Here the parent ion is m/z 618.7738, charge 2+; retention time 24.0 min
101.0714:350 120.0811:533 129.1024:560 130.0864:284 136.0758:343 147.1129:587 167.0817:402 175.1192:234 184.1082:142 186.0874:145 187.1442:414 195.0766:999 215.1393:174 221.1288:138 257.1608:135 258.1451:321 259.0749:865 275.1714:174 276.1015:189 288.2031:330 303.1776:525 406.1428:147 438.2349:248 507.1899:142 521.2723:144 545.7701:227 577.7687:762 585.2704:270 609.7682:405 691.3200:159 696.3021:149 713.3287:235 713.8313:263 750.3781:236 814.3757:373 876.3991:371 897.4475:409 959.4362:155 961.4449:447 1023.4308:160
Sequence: QM(+15.99)FTQM(+15.99)YQK
Chance of being right: 99%
Other possibilities: n/a
Mods: oxidation on M2 and oxidation on M6; Molecular formula: C53H81N13O17S2; Error: +1.3 ppm; Matched intensity: 57%; Cleavages seen: 7 of 8; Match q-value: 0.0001; Source protein: Annexin A7 (Anxa7, Q07076); Protein positions: 431-439; Taxon: Mus musculus; Observed mass: 1235.533 Da
Peak identities:
101.0714 350 a1
120.0811 533 imm F
129.1024 560 y1-H2O
130.0864 284 y1-NH3
136.0758 343 imm Y
147.1129 587 y1
167.0817 402 unassigned
175.1192 234 unassigned
184.1082 142 unassigned
186.0874 145 unassigned
187.1442 414 unassigned
195.0766 999 unassigned
215.1393 174 unassigned
221.1288 138 unassigned
257.1608 135 y2-H2O
258.1451 321 y2-NH3
259.0749 865 b2-NH3
275.1714 174 y2
276.1015 189 b2
288.2031 330 unassigned
303.1776 525 unassigned
406.1428 147 b3-NH3
438.2349 248 y3
507.1899 142 b4-NH3
521.2723 144 y4-CH4SO
545.7701 227 unassigned
577.7687 762 unassigned
585.2704 270 y4
609.7682 405 p-H2O++
691.3200 159 unassigned
696.3021 149 y5-NH3
713.3287 235 y5
713.8313 263 unassigned
750.3781 236 y6-CH4SO
814.3757 373 y6
876.3991 371 unassigned
897.4475 409 y7-CH4SO
959.4362 155 unassigned
961.4449 447 y7
1023.4308 160 unassigned

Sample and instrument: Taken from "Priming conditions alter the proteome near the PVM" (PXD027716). The origin of the sample is Mus musculus. Recorded for this sample: strain: T. gondii ME49 expressing GFP and luciferase; material: bone marrow-derived dendritic cells; treatment: Toxoplasma gondii infection; time: 2 h post-infection. Digest: trypsin. Spectra were acquired by HCD fragmentation; the instrument was Q Exactive HF.